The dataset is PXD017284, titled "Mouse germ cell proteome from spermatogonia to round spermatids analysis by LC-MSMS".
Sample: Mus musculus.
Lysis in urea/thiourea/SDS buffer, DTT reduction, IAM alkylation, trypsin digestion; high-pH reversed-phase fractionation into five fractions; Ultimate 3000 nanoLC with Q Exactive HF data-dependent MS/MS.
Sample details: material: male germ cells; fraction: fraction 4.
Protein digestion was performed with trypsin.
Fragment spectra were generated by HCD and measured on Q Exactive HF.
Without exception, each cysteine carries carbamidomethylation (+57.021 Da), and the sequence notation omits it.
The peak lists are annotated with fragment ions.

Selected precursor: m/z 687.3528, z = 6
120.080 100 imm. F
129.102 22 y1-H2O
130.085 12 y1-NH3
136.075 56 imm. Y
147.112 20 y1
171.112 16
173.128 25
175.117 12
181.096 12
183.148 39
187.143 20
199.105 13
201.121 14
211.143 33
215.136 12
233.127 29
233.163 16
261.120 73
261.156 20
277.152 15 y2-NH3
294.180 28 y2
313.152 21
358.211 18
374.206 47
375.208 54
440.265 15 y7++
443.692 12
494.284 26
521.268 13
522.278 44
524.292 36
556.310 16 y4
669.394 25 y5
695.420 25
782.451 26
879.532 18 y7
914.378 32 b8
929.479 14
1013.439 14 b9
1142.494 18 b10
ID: VMDHPGNYVEPTIVTGLAHDAPIVHQETFAPILYVFK
Estimated confidence: low
Close rivals: none
Neutral mass: 4118.073 Da